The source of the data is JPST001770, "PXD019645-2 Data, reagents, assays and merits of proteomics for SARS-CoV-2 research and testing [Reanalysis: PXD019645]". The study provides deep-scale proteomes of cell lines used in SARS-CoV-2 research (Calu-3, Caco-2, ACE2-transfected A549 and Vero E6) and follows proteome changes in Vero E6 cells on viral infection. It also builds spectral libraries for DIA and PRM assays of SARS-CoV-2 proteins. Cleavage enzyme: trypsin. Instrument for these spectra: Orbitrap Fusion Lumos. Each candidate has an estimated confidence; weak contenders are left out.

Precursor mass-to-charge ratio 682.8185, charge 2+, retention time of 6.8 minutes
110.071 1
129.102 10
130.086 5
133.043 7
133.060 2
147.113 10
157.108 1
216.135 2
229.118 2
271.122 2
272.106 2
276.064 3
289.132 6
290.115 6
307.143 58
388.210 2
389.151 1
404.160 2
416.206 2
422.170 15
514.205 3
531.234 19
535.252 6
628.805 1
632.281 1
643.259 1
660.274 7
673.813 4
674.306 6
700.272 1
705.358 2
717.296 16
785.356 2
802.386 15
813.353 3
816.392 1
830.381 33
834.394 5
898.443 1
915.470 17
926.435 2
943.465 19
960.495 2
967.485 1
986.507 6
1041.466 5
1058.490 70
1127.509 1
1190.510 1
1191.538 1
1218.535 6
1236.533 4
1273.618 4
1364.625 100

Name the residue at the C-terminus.
The residue is lysine (K).

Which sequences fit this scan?
RC(+57.02)VDEGLLDC(+57.02)K [almost certain]

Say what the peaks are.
{"y1-H2O": 129.102, "y1-NH3": 130.086, "imm C(cam)": 133.043, "y1": 147.113, "internal LD": 229.118, "internal DC(+57.02)": 276.064, "y2-H2O": 289.132, "y2-NH3": 290.115, "y2": 307.143, "a3": 388.210, "internal LDC(+57.02)": 389.151, "y3-H2O": 404.160, "b3": 416.206, "y3": 422.170, "b4-NH3": 514.205, "b4": 531.234, "y4": 535.252, "a5": 632.281, "b5": 660.274, "precursor-H2O²⁺": 673.813, "precursor-NH3²⁺": 674.306, "b6-NH3": 700.272, "y6": 705.358, "b6": 717.296, "a7": 802.386, "b7-NH3": 813.353, "y7-H2O": 816.392, "b7": 830.381, "y7": 834.394, "a8": 915.470, "b8-NH3": 926.435, "b8": 943.465, "b9-NH3": 1041.466, "b9": 1058.490, "y10-H2O": 1190.510, "precursor": 1364.625}

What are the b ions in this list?
b3, b4, b5, b6, b7, b8 and b9.

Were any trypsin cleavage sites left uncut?
1: after R1.

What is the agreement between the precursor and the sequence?
Error 0.0 ppm vs. calculated m/z 682.8185.